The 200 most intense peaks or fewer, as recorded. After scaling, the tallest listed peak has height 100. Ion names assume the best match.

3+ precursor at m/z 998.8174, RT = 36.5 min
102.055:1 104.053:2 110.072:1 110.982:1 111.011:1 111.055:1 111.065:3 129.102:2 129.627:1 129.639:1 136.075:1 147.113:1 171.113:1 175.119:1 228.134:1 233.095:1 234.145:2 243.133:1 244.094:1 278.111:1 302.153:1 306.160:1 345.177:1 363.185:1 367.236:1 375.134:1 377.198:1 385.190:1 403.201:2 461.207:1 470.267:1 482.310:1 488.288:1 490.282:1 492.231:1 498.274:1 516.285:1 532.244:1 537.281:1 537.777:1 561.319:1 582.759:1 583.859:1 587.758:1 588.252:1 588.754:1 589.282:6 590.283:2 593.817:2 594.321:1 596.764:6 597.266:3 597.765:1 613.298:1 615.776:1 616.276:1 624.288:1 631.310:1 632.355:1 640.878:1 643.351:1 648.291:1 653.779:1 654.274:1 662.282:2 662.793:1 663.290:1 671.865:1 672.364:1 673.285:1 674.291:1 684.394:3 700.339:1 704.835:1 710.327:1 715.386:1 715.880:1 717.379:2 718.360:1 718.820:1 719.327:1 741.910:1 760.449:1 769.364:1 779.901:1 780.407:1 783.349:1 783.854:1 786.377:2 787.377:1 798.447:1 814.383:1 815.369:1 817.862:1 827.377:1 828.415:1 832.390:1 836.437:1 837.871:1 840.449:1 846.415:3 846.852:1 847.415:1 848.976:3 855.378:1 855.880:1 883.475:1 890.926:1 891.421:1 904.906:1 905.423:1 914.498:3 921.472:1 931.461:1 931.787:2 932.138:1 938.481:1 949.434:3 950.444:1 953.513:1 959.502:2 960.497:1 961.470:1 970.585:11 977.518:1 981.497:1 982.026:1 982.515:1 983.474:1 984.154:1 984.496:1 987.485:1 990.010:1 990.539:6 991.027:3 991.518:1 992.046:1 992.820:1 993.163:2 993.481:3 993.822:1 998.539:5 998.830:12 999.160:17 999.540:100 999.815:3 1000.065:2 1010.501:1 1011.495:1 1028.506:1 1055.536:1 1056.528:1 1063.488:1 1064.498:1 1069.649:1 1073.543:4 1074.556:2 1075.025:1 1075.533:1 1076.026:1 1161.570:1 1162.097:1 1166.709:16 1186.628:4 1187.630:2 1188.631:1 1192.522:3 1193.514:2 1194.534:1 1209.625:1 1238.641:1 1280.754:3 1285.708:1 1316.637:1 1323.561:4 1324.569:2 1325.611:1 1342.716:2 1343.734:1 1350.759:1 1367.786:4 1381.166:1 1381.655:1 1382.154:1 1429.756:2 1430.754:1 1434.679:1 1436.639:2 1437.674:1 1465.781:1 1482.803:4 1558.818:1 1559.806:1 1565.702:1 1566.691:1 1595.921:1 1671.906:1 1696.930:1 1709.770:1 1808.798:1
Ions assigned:
147.11 y1 +K
234.15 y2 +S
363.19 y3 +E
492.23 y4 +E
589.28 y5 +P
717.38 y6 +K
846.42 y7 +E
959.50 y8 +L
1073.54 y9 +N
537.28 y9++
1186.63 y10 +I
593.82 y10++
1285.71 y11 +V
643.35 y11++
1342.72 y12 +G
671.87 y12++
1429.76 y13 +S
715.39 y13++
1558.82 y14 +E
779.90 y14++
1671.91 y15 +I
836.44 y15++
1161.57 y20++
673.29 b6
786.38 b7 +L
949.43 b8 +Y
1063.49 b9 +N
532.24 b9++
1192.52 b10 +E
596.76 b10++
1323.56 b11 +M
662.28 b11++
1436.64 b12 +I
718.82 b12++
1565.70 b13 +E
783.35 b13++
1709.77 b15 +SG
855.38 b15++
1808.80 b16 +V
904.91 b16++
961.47 b17++ +I
1075.03 b19++ +NL
1316.64 b23++
1381.17 b24++ +E
129.10 y1-H2O
345.18 y3-H2O
700.34 y6-NH3
828.42 y7-H2O
1055.54 y9-H2O
1056.53 y9-NH3
587.76 b10-H2O++
588.25 b10-NH3++
653.78 b11-NH3++
710.33 b12-NH3++
817.86 b14-H2O++
846.85 b15-NH3++
992.82 precursor-H2O+++
228.13 int. IN
243.13 int. IE
244.09 int. NE
278.11 int. YN
375.13 int. NEM
461.21 int. MIES
102.06 Imm-E
104.05 Imm-M
136.08 Imm-Y
588.75 b10-NH3++ isotope
590.28 y5 isotope
594.32 y10++ isotope
597.27 b10++ isotope
597.77 b10++ 2nd isotope
672.36 y12++ isotope
674.29 b6 isotope
719.33 b12++ isotope
780.41 y14++ isotope
783.85 b13++ isotope
787.38 b7 isotope
847.42 y7 isotope
855.88 b15++ isotope
950.44 b8 isotope
993.16 precursor-H2O+++ isotope
1064.50 b9 isotope
1074.56 y9 isotope
1187.63 y10 isotope
1188.63 y10 2nd isotope
1324.57 b11 isotope
1430.75 y13 isotope
Putative IDs:
1) TREGNDLYNEMIESGVINLEKPEESK 99%
PTMs: none; Theoretical neutral mass: 2993.4288 Da; Backbone bonds with an ion: 20 of 25; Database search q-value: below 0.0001; Taxon: Akkermansia muciniphila; Measured neutral mass: 2993.430 Da
Probably mixed in: GLMTLDSNPVPIKAALAMR/2 at m/z 999.55, with b2 171.11, y1 175.12, b3 302.15, y2 306.16, y3 377.20, b4 403.20, y4 490.28, b5 516.29, y5 561.32, b6 631.31, y6 632.36, y7 760.45, b8 832.39, y9 970.59, b10 1028.51, y10 1069.65, y11 1166.71, b12 1238.64, y12 1280.75, y13 1367.79, y14 1482.80, y16 1696.93

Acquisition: The sample was prepared from Akkermansia muciniphila ATCC BAA-835. The sample: strain: MucT (ATCC BAA-835); material: cells; medium: basal medium; treatment: vehicle control; time: 21 h. Peptides were produced with trypsin as the protease. Fragmentation: HCD; instrument: Orbitrap Exploris 480.